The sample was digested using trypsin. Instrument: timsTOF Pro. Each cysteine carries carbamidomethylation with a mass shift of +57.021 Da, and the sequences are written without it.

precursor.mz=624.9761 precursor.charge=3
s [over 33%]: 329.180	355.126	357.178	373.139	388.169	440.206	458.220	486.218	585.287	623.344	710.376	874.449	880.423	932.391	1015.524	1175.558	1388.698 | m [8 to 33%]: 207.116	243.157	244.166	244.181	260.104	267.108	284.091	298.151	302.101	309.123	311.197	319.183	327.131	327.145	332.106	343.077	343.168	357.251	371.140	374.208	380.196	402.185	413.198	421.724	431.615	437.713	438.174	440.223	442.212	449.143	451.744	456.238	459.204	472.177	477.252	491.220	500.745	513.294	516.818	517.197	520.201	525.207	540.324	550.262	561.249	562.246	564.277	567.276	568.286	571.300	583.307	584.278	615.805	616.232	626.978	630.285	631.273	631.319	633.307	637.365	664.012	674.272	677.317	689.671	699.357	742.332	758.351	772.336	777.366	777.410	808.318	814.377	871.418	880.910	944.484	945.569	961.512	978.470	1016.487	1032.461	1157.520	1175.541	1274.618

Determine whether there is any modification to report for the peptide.
No, nothing to report.

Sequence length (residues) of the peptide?
17 residues.

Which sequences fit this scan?
IEGDAIVCAAYSHELPK 99%

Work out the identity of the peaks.
710.376 [y6], 1015.524 [y9], 880.423 [y16++], 623.344 [y5], 486.218 [b5], 1175.558 [y10], 1274.618 [y11], 944.484 [y8], 244.166 [y2], 871.418 [y16-H2O++], 357.251 [y3]

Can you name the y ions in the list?
y2, y3, y5, y6, y8, y9, y10, y11 and y16.

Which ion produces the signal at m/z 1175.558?
m/z: 1175.558 | Ion: y10 | Description: the last 10 residues (CAAYSHELPK), charge 1+